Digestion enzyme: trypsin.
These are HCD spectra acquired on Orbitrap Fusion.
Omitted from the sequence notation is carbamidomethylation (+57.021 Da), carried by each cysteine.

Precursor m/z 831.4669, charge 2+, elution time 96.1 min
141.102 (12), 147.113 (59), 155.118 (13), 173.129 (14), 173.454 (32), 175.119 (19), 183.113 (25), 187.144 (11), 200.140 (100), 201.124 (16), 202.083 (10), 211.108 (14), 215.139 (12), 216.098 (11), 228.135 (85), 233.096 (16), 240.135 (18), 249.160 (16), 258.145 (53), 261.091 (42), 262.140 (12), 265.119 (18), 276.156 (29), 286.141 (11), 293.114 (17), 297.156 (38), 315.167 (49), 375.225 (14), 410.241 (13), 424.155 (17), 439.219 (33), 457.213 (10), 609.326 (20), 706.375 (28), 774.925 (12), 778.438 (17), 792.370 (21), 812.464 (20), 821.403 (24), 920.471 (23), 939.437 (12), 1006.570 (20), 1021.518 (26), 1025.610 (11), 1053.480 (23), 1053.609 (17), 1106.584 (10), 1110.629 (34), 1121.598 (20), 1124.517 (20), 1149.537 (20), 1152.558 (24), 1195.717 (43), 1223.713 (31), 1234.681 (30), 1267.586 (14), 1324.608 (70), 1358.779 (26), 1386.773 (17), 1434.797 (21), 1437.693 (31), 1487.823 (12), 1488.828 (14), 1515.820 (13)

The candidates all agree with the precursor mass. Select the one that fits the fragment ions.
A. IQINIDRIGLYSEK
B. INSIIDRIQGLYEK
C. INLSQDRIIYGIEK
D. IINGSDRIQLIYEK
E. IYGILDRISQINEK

Best fit: B
Per candidate, the matched b and y ions number 5 for A, 17 for B, 10 for C, 8 for D and 5 for E.

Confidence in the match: confident
Fragment annotation:
mz,ion
147.113,y1
173.129,int SI-CO
183.113,int SI-H2O
200.140,a2
201.124,int SI
202.083,int NS
211.108,b2-NH3
228.135,b2
258.145,y2-H2O
265.119,int YE-CO
276.156,y2
293.114,int YE
297.156,b3-H2O
315.167,b3
410.241,b4-H2O
439.219,y3
609.326,y5
774.925,y13++
812.464,b7
1006.570,y8
1025.610,a9
1053.609,b9
1110.629,b10
1121.598,y9
1195.717,a11
1223.713,b11
1234.681,y10
1358.779,a12
1386.773,b12
1434.797,y12
1487.823,a13
1488.828,a13 iso1
1515.820,b13